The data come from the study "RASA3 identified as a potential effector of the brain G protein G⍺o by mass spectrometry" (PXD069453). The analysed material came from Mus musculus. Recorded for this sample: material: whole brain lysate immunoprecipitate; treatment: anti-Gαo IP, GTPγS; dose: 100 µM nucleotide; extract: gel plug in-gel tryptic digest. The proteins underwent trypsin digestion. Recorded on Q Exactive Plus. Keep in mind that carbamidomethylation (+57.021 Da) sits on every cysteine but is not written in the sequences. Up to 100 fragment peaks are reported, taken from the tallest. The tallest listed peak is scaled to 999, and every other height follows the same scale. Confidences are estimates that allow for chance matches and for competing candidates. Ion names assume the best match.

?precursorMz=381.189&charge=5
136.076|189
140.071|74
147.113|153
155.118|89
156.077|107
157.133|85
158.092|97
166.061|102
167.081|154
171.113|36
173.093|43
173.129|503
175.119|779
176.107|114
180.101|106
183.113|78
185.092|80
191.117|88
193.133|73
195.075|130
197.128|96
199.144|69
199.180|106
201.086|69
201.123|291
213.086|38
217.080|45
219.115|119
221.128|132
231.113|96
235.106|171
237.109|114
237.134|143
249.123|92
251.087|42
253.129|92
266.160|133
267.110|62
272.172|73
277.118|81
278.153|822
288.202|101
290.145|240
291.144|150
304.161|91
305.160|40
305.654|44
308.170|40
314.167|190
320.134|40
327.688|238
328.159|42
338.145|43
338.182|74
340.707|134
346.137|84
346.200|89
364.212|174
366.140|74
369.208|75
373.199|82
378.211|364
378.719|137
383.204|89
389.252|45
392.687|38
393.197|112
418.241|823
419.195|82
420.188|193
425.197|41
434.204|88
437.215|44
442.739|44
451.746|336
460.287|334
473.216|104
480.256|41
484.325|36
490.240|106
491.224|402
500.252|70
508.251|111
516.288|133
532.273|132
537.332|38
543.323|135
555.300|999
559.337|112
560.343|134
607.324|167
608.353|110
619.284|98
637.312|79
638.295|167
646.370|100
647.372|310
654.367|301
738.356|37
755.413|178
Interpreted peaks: 175.12 -> y(1) +R, 290.15 -> y(2) +D, 418.24 -> y(3) +K, 555.30 -> y(4) +H, 278.15 -> y(4)^2, 654.37 -> y(5) +V, 327.69 -> y(5)^2, 755.41 -> y(6) +T, 378.21 -> y(6)^2, 451.75 -> y(7)^2 +F, 171.11 -> b(1) +[+42.0106]-K, 308.17 -> b(2) +H, 437.22 -> b(3) +E, 508.25 -> b(4) +A, 392.69 -> b(6)^2 +FE, 158.09 -> y(1)-NH3, 369.21 -> y(6)-H2O^2, 442.74 -> y(7)-H2O^2, 500.25 -> y(8)-H2O^2, 291.14 -> b(2)-NH3, 420.19 -> b(3)-NH3, 490.24 -> b(4)-H2O, 491.22 -> b(4)-NH3, 637.31 -> b(5)-H2O, 638.30 -> b(5)-NH3, 434.20 -> b(7)-H2O^2, 480.26 -> a(4), 173.09 -> int(EA-CO), 173.13 -> int(TV-CO), 183.11 -> int(TV-H2O), 191.12 -> int(AF-CO), 201.09 -> int(EA), 201.12 -> int(TV), 217.08 -> int(TD), 219.12 -> int(AF), 221.13 -> int(FT-CO), 231.11 -> int(FT-H2O), 237.13 -> int(VH), 249.12 -> int(FT), 266.16 -> int(HK), 267.11 -> int(HE), 277.12 -> int(FE), 320.13 -> int(HEA-H2O), 338.15 -> int(HEA), 338.18 -> int(TVH)
First choice: [+42.0106]-KHEAFETDFTVHKDR (high)
Mods: acetylation on the N-terminus; Molecular formula: C84H124N24O27; Calculated mass: 1900.9068 Da; Bonds covered: 12 of 14; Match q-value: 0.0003; Source protein: Spectrin alpha chain, non-erythrocytic 1 (Sptan1, P16546); Location: 1911-1925